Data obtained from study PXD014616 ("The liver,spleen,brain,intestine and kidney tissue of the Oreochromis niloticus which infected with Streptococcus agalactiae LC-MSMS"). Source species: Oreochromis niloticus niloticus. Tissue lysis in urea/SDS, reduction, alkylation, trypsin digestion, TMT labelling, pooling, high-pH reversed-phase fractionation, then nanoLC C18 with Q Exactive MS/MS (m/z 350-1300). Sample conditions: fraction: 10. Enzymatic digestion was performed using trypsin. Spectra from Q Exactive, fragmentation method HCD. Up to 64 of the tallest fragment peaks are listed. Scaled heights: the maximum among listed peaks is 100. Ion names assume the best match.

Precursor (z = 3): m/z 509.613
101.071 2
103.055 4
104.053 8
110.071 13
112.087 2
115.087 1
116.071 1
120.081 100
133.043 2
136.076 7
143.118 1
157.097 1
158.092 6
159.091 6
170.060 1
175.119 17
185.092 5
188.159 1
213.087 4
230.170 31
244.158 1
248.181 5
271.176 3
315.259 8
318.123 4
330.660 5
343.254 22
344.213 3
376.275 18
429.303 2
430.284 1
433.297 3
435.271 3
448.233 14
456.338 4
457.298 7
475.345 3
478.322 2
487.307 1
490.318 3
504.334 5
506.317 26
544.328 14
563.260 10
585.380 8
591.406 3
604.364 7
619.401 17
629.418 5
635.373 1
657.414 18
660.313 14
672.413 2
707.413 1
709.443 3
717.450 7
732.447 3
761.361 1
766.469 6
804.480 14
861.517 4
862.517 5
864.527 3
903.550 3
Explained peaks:
y1 +R: 175.119
y3 +LC[+57.0215]: 448.233
y4 +D: 563.260
y5 +P: 660.313
y5²⁺: 330.660
y6 +T: 761.361
b1 +[+229.1629]-I: 343.254
b2 +Y: 506.317
b3 +I: 619.401
b4 +F: 766.469
y1-NH3: 158.092
y2-NH3: 318.123
a1: 315.259
a2: 478.322
a3: 591.406
int. PD-CO: 185.092
int. PD: 213.087
immonium R-NH3: 112.087
immonium F: 120.081
immonium C(cam): 133.043
immonium Y: 136.076
cleaved tag: 230.170
Proposed peptide: [+229.1629]-IYIFTPDLC[+57.0215]R [99%]
Modified residues: a TMT 6/10/11-plex tag on the N-terminus and carbamidomethylation on C9
Bond coverage: 8 of 9
Neutral mass: 1525.817 Da
Order not fixed by the main ion series: L8-C9